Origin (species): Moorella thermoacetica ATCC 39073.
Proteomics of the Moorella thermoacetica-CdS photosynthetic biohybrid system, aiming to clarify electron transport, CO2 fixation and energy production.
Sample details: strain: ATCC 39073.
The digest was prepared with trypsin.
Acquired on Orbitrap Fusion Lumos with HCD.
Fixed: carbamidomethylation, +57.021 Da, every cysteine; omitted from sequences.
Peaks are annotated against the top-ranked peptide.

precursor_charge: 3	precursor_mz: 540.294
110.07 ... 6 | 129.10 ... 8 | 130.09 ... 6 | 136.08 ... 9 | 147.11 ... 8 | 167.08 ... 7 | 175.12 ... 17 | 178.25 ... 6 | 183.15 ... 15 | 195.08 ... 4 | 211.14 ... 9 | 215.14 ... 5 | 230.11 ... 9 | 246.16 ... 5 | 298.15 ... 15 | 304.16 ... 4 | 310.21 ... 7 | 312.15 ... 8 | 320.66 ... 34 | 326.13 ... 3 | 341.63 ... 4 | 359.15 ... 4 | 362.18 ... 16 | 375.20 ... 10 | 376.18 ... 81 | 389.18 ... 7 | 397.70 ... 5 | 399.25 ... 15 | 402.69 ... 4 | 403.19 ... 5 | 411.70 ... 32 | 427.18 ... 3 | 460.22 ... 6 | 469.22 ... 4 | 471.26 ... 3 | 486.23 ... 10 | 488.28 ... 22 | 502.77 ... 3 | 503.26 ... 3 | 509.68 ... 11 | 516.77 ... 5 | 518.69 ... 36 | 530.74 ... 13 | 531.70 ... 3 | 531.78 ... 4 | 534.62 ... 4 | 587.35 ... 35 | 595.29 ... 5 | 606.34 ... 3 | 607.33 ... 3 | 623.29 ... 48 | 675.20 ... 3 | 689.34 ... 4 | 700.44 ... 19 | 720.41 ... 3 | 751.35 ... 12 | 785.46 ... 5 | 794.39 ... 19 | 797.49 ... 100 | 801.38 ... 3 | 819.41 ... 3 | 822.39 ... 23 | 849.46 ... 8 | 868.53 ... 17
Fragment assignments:
| m/z | ion |
|---|---|
| 175.12 | y1 +R |
| 304.16 | y2 +E |
| 375.20 | y3 +A |
| 488.28 | y4 +I |
| 587.35 | y5 +V |
| 700.44 | y6 +L |
| 797.49 | y7 +P |
| 399.25 | y7(2+) |
| 868.53 | y8 +A |
| 486.23 | b4 |
| 623.29 | b5 +H |
| 312.15 | b5(2+) |
| 751.35 | b6 +Q |
| 376.18 | b6(2+) |
| 822.39 | b7 +A |
| 411.70 | b7(2+) |
| 460.22 | b8(2+) +P |
| 516.77 | b9(2+) +L |
| 471.26 | y4-17 |
| 402.69 | b7-18(2+) |
| 403.19 | b7-17(2+) |
| 595.29 | a5 |
| 794.39 | a7 |
| 534.62 | precursor-17(3+) |
| 183.15 | int. PL-28 |
| 211.14 | int. PL |
| 310.21 | int. PLV |
| 110.07 | imm. H |
Likeliest peptide: AREEHQAPLVIAER - high, 99%
Chemical formula: C69H115N23O22; Calculated monoisotopic mass: 1617.8587 Da; Explained intensity: 67%; Cleavages seen: 10 of 13; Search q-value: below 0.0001; Source protein: Cysteine--tRNA ligase (cysS, Q2RFM3); Neutral mass: 1617.860 Da; Residues whose order the peaks leave open: A1-E4